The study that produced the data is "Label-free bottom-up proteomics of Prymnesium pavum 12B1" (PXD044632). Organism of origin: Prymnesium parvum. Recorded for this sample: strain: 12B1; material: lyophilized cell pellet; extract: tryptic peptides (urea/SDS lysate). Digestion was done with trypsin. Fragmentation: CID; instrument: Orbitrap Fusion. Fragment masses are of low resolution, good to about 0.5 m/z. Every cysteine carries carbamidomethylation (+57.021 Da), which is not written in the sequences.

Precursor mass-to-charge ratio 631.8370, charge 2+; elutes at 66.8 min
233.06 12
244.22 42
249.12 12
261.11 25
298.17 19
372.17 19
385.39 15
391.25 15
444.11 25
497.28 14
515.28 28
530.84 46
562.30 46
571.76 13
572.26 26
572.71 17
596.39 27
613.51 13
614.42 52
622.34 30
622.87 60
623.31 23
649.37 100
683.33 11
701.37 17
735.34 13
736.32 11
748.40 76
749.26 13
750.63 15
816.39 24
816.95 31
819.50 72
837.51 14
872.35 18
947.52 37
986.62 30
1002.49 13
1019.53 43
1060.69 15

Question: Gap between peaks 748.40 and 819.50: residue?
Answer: Observed 71.10, residue mass 71.04, matched to alanine (A).

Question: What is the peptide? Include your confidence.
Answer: TTLQAVSGNFPK
Probability correct: 99%
Runners-up: none in contention

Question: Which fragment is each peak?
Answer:
  244.22 y2+ +PK
  391.25 y3+ +F
  562.30 y5+ +GN
  649.37 y6+ +S
  748.40 y7+ +V
  819.50 y8+ +A
  947.52 y9+ +Q
  1060.69 y10+ +L
  530.84 y10++
  444.11 b4+
  515.28 b5+ +A
  614.42 b6+ +V
  701.37 b7+ +S
  872.35 b9+ +GN
  1019.53 b10+ +F
  298.17 b3-H2O+
  497.28 b5-H2O+
  596.39 b6-H2O+
  683.33 b7-H2O+
  1002.49 b10-NH3+
  622.87 prec-H2O++
  749.26 y7+ isotope

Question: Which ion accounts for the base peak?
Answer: It is y6+ at m/z 649.37: the last 6 residues (SGNFPK), charge 1+.

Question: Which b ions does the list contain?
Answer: b4, b5, b6, b7, b9 and b10.